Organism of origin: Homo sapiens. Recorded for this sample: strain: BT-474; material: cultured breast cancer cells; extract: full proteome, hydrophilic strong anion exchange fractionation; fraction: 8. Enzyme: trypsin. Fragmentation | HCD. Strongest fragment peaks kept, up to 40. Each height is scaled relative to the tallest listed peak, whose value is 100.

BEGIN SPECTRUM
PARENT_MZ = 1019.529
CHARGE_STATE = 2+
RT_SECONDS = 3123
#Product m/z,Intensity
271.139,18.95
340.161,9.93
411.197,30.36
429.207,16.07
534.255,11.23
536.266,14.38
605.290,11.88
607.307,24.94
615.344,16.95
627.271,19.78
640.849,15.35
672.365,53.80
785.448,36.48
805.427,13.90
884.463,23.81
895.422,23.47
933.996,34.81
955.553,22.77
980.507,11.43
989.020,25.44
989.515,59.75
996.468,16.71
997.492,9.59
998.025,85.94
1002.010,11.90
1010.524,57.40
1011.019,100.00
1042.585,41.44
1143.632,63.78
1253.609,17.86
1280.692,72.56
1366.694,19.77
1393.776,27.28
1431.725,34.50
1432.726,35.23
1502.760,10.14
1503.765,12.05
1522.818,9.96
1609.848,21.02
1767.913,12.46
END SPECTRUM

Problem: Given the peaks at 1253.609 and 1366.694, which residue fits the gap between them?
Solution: The two peaks differ by 113.085; this matches leucine or isoleucine (L/I), residue mass 113.084.

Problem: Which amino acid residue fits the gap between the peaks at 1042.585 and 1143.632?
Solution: The two peaks differ by 101.047; this matches threonine (T), residue mass 101.048.

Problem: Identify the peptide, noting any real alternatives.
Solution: [Carbamyl]-QVSASELHTSGILGPETLR (0.99)

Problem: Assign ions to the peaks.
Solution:
- 271.139: b2
- 340.161: b3-H2O
- 411.197: b4-H2O
- 429.207: b4
- 615.344: y5
- 627.271: b6-H2O
- 640.849: y12++
- 672.365: y6
- 785.448: y7
- 805.427: y15++
- 884.463: y17++
- 895.422: b8
- 933.996: y18++
- 955.553: y9
- 996.468: b9
- 1010.524: p-H2O++
- 1011.019: p-NH3++
- 1042.585: y10
- 1143.632: y11
- 1253.609: b12
- 1280.692: y12
- 1366.694: b13
- 1393.776: y13
- 1502.760: b15-H2O
- 1503.765: b15-H2O 13C
- 1522.818: y14
- 1609.848: y15
- 1767.913: y17